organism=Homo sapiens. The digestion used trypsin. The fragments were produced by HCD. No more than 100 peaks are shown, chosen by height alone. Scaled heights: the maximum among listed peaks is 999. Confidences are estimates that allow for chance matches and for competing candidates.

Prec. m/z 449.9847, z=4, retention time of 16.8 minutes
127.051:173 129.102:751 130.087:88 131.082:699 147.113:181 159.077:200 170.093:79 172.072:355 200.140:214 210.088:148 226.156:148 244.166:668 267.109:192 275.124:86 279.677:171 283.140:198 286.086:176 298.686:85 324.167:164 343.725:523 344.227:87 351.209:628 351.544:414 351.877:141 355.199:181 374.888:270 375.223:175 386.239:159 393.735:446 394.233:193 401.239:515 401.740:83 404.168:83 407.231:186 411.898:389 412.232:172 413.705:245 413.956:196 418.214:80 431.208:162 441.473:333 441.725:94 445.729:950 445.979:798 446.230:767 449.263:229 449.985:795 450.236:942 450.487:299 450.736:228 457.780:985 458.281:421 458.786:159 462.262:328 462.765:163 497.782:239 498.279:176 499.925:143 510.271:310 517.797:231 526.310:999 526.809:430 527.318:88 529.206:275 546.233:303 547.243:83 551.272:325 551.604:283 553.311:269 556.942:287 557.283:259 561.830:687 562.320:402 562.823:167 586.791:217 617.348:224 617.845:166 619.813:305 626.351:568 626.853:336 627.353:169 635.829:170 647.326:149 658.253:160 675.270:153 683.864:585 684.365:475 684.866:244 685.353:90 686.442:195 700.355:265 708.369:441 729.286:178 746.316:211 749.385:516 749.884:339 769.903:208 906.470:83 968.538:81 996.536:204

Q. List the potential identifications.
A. {"KGNMDEAHIDQVRRK": "99%"}

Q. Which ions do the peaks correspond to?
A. y8++ 526.310, y7++ 457.780, parent-NH3++++ 445.729, parent++++ 13C 450.236, parent-NH3++++ 13C 445.979, parent++++ 449.985, parent-NH3++++ 13C2 446.230, y1-H2O 129.102, y9++ 561.830, y8+++ 351.209, y11++ 683.864, y10++ 626.351, y5++ 343.725, y12++ 749.385, y6++ 401.239, y11++ 13C 684.365, y8++ 13C 526.809, y7++ 13C 458.281, y8+++ 13C 351.544, int GN 172.072, y12++ 13C 749.884, y10++ 13C 626.853, b5 546.233, parent++++ 13C2 450.487, y14+++ 556.942, b5-NH3 529.206, y9+++ 374.888, y9-NH3++ 553.311, y11++ 13C2 684.866, y8-NH3++ 517.797, parent++++ 13C3 450.736, y10-H2O++ 617.348, b7 746.316, b3-NH3 283.140, y5 686.442, y1 147.113, b7-NH3 729.286, y9+++ 13C 375.223, y10++ 13C2 627.353, y10-H2O++ 13C 617.845, b4 431.208, b6-NH3 658.253, y7++ 13C2 458.786, y12+++ 499.925, y8+++ 13C2 351.877, y1-NH3 130.087, y5++ 13C 344.227, y6++ 13C 401.740